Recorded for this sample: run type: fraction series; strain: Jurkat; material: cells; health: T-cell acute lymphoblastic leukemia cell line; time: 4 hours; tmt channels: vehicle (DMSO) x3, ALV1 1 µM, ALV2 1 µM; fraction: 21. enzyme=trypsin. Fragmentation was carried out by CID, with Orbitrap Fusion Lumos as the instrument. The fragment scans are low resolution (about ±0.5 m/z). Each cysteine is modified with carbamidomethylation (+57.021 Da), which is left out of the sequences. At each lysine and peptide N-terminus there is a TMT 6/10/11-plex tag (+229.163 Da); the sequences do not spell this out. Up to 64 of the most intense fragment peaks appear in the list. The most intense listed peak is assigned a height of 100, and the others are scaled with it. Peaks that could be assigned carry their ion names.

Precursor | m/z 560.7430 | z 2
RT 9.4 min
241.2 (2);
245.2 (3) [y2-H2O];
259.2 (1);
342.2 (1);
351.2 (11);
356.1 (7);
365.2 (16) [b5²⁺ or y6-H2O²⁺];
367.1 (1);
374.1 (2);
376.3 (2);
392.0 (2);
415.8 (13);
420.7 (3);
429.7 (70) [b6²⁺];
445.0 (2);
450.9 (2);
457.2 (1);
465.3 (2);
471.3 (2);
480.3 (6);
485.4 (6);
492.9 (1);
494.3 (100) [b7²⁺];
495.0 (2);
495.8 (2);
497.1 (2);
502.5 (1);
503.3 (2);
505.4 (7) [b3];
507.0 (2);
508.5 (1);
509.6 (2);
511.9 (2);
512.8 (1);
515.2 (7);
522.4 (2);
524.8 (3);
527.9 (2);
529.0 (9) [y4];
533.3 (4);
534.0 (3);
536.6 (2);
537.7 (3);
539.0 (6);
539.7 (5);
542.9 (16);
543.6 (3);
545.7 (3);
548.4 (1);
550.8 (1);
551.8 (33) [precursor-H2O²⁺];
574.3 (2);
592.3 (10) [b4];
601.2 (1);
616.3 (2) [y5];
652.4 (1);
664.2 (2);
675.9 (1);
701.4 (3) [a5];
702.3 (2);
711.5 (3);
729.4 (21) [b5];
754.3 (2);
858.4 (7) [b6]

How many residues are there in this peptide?
The peptide is 8 residues long.

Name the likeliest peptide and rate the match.
SGMSHEED, probability 99%

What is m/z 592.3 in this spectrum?
You are looking at b4 at m/z 592.3, which corresponds to the first 4 residues (SGMS), charge 1+.

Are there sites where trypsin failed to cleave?
No, none.

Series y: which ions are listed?
y4 and y5.

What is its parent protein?
Pre-mRNA-processing-splicing factor 8 (PRPF8, Q6P2Q9), residues 1355 to 1362.